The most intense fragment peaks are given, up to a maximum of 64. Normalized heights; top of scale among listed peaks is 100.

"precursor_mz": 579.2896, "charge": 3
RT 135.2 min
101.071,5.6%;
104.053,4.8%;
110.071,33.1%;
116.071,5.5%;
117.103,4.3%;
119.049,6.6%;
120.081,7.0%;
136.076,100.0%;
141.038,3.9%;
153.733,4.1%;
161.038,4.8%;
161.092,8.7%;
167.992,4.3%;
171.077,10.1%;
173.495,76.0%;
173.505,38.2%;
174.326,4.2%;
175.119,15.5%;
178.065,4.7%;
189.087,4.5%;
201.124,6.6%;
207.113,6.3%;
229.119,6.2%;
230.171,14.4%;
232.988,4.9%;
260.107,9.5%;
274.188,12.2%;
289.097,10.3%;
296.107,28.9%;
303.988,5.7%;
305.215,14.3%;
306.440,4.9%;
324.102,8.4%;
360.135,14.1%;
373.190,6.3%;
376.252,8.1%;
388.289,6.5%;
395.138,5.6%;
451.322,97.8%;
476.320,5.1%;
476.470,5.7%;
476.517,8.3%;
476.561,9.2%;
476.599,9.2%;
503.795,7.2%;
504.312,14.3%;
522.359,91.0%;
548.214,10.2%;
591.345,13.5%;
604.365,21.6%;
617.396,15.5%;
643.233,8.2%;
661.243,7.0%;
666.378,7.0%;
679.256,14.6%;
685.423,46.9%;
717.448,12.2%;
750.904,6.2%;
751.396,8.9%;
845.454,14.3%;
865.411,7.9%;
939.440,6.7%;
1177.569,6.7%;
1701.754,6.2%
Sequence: STAC(cam)QMLVC(cam)YAK(tmtpro) (very high, 99%)
Modifications: carbamidomethylation on C4, carbamidomethylation on C9 and a TMTpro tag on K12 | Theoretical neutral mass: 1734.8428 Da | Precursor error: +2.4 ppm | Bonds covered: 7 of 11 | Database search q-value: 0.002 | Protein: Importin-5 (Ipo5, Q8BKC5) | Protein's organism: Mus musculus | Observed mass: 1734.847 Da
Matched peaks:
101.071,5.6% [imm. Q];
104.053,4.8% [imm. M];
110.071,33.1% [?];
116.071,5.5% [?];
117.103,4.3% [?];
119.049,6.6% [?];
120.081,7.0% [?];
136.076,100.0% [imm. Y];
141.038,3.9% [?];
153.733,4.1% [?];
161.038,4.8% [?];
161.092,8.7% [a2];
167.992,4.3% [?];
171.077,10.1% [b2-H2O];
173.495,76.0% [?];
173.505,38.2% [?];
174.326,4.2% [?];
175.119,15.5% [?];
178.065,4.7% [?];
189.087,4.5% [b2];
201.124,6.6% [?];
207.113,6.3% [?];
229.119,6.2% [?];
230.171,14.4% [?];
232.988,4.9% [?];
260.107,9.5% [QM internal];
274.188,12.2% [?];
289.097,10.3% [C(cam)Q internal];
296.107,28.9% [C(cam)Y-CO internal];
303.988,5.7% [?];
305.215,14.3% [whole tag];
306.440,4.9% [?];
324.102,8.4% [C(cam)Y internal];
360.135,14.1% [AC(cam)Q internal];
373.190,6.3% [QML internal];
376.252,8.1% [?];
388.289,6.5% [?];
395.138,5.6% [C(cam)YA internal];
451.322,97.8% [y1];
476.320,5.1% [?];
476.470,5.7% [?];
476.517,8.3% [?];
476.561,9.2% [?];
476.599,9.2% [?];
503.795,7.2% [?];
504.312,14.3% [?];
522.359,91.0% [y2];
548.214,10.2% [b5];
591.345,13.5% [?];
604.365,21.6% [?];
617.396,15.5% [?];
643.233,8.2% [?];
661.243,7.0% [b6-H2O];
666.378,7.0% [?];
679.256,14.6% [b6];
685.423,46.9% [y3];
717.448,12.2% [?];
750.904,6.2% [?];
751.396,8.9% [?];
845.454,14.3% [y4];
865.411,7.9% [?];
939.440,6.7% [?];
1177.569,6.7% [?];
1701.754,6.2% [?]

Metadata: The sample was sourced from Mus musculus. The peptides result from digestion with trypsin. Instrument and fragmentation method: Orbitrap Fusion, HCD.